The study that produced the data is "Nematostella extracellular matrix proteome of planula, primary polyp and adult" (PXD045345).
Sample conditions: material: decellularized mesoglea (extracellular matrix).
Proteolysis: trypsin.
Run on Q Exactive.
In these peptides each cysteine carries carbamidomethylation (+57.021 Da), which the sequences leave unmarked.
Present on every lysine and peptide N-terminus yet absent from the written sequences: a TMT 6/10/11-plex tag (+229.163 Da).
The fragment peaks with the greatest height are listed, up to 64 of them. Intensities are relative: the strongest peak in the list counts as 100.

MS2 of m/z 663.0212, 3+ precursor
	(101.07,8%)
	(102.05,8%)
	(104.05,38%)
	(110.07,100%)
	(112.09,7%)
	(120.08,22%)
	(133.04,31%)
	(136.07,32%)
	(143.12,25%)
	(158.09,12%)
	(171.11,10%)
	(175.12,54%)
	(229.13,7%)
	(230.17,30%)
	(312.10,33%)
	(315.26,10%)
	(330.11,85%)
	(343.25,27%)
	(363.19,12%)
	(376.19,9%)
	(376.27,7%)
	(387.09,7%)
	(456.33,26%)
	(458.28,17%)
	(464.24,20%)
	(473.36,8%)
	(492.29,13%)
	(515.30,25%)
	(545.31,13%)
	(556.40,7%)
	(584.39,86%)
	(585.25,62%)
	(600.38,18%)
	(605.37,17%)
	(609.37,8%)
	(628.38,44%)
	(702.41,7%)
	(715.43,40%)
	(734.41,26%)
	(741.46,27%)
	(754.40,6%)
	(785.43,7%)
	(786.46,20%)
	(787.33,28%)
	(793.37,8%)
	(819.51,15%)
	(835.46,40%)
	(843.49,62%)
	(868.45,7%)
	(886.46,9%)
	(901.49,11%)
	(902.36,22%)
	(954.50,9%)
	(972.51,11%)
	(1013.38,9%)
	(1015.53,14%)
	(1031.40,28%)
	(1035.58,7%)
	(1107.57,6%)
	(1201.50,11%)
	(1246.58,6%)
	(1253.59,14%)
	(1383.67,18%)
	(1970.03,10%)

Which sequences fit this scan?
{"IDGILCNHTEIVFAR": "secure"}

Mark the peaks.
102.05 (immonium E), 110.07 (immonium H), 112.09 (immonium R-NH3), 120.08 (immonium F), 133.04 (immonium C(cam)), 158.09 (y1-NH3), 175.12 (y1), 229.13 (y2-NH3), 230.17 (cleaved tag), 315.26 (a1), 343.25 (b1), 376.19 (y3-NH3), 458.28 (b2), 492.29 (y4), 515.30 (b3), 600.38 (a4), 605.37 (y5), 628.38 (b4), 734.41 (y6), 741.46 (b5), 835.46 (y7), 901.49 (b6), 954.50 (y8-H2O), 972.51 (y8), 1015.53 (b7), 1246.58 (y10)

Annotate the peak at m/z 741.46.
m/z 741.46 is b5: the first 5 residues (IDGIL), charge 1+.

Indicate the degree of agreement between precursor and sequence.
The calculated value is m/z 663.0259, and the resulting error is -7.1 ppm.